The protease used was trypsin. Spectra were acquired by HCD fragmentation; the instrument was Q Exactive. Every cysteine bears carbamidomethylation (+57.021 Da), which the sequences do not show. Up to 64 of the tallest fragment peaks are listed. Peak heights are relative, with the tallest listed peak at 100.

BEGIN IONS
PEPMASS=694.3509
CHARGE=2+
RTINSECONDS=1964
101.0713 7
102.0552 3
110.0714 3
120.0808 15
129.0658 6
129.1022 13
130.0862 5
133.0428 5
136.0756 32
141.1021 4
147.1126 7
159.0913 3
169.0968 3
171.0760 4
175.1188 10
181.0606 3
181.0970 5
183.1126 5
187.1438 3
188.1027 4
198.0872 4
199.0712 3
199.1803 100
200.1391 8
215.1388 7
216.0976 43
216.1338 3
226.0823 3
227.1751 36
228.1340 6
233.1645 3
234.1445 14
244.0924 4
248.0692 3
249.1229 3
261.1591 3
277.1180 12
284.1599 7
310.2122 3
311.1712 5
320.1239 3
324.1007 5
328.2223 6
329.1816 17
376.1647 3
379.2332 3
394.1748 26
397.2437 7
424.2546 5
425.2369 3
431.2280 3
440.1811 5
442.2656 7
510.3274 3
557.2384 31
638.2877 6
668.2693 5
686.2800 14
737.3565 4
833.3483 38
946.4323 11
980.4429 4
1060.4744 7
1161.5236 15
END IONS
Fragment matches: 102.0552 is imm(E), 120.0808 is imm(F), 129.1022 is y1-H2O, 130.0862 is y1-NH3, 133.0428 is imm(C(cam)), 136.0756 is imm(Y), 147.1126 is y1, 187.1438 is int(IT-CO), 188.1027 is int(TN-CO), 198.0872 is int(TN-H2O), 199.1803 is a2, 200.1391 is int(NI-CO), 215.1388 is int(IT), 216.0976 is int(TN), 216.1338 is y2-H2O, 227.1751 is b2, 228.1340 is int(NI), 233.1645 is int(IF-CO), 234.1445 is y2, 248.0692 is int(CS), 249.1229 is int(FE-CO), 261.1591 is int(IF), 277.1180 is int(FE), 310.2122 is b3-H2O, 311.1712 is int(ITN-H2O), 324.1007 is int(YC), 328.2223 is b3, 329.1816 is int(ITN), 376.1647 is y3-H2O, 394.1748 is y3, 424.2546 is b4-H2O, 425.2369 is b4-NH3, 440.1811 is int(FEY), 442.2656 is b4, 557.2384 is y4, 668.2693 is y5-H2O, 686.2800 is y5, 833.3483 is y6, 946.4323 is y7, 1060.4744 is y8, 1161.5236 is y9
Potential peptides:
  LITNIFEYCSK [0.99]
Modifications: only the fixed ones
Error: +1.4 ppm
Matched intensity: 84%
Bond coverage: 9 of 10
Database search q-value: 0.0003
Protein match: Methylmalonyl-CoA mutase (Dia5BBH33_14380, A0A8D4UV13)
Position in protein: 208-218
Neutral mass: 1386.687 Da
Order taken from the database: none